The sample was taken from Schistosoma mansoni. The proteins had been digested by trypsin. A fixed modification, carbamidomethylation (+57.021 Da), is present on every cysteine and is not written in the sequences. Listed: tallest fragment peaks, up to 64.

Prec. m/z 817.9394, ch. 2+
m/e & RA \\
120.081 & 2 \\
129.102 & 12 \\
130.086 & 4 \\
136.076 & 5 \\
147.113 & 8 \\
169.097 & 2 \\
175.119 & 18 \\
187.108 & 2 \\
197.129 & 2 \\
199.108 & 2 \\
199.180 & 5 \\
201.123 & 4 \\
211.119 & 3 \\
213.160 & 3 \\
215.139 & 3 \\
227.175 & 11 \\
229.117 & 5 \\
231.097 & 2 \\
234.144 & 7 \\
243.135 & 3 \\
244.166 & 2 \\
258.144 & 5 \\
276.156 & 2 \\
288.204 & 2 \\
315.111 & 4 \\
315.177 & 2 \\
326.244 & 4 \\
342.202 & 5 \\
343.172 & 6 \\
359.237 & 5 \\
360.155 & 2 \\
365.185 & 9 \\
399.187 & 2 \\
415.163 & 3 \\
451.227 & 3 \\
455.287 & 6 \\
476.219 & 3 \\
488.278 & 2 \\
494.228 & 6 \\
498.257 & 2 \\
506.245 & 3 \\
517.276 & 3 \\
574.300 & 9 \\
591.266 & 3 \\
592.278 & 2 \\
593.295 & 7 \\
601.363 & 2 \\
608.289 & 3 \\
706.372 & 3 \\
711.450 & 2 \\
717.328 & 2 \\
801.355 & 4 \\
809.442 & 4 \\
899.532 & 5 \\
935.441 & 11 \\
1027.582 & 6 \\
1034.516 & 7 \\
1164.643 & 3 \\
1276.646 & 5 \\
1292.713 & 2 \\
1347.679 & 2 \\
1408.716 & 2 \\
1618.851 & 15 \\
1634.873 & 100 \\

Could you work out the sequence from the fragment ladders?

Precursor at m/z 817.9394 and 2+, hence neutral mass 1633.864 Da.

y ions, from the C-terminus, starting at water plus a proton (19.018):
y1 175.119: +156.101 = R
y2 288.204: +113.085 = L/I
y3 359.237: +71.033 = A
y4 488.278: +129.041 = E
y5 601.363: +113.085 = L/I
y? 899.532: +298.169 = an unassigned stretch
y? 1027.582: +128.050 = Q
y? 1164.643: +137.061 = H
y? 1292.713: +128.070 = Q
How far from the last y ion to MH+? 342.16 = an unassigned stretch

b series (read from the N-terminus; start 1.007, a proton):
b? 343.172: +342.165 = a gap that could be R + W
b? 608.289: +265.117 = a gap that could be H + Q
b? 935.441: +327.152 = an unassigned stretch
b? 1034.516: +99.075 = V
b? 1276.646: +242.130 = a gap that could be E + L/I, or K + N
b? 1347.679: +71.033 = A
Interval from the last b ion to the full peptide (MH+ less H2O): 269.18 = a gap that could be L/I + R

Across the two ladders, b 935.441 to the complement of y 899.532: 199.09 = a gap that could be A + Q

From these steps alone: {342.165}QHQ{199.09}VLEALR. Mass does not tell L from I, so L stands for either.

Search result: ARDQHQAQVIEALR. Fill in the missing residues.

342.165 = ARD (calculated 342.165)
199.09 = AQ (calculated 199.096)
The peptide's calculated mass is 1633.865 Da.

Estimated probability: 99%
Ions assigned: y1 = 175.119; y2 = 288.204; y3 = 359.237; y4 = 488.278; y5 = 601.363; y8 = 899.532; y9 = 1027.582; y10 = 1164.643; y11 = 1292.713; b3 = 343.172; b5 = 608.289; b8 = 935.441; b9 = 1034.516; b10²⁺ = 574.300; b11 = 1276.646; b12 = 1347.679; b2-NH3 = 211.119; b5-NH3 = 591.266; a3 = 315.177; prec-NH3²⁺ = 809.442; prec = 1634.873; internal VIE = 342.202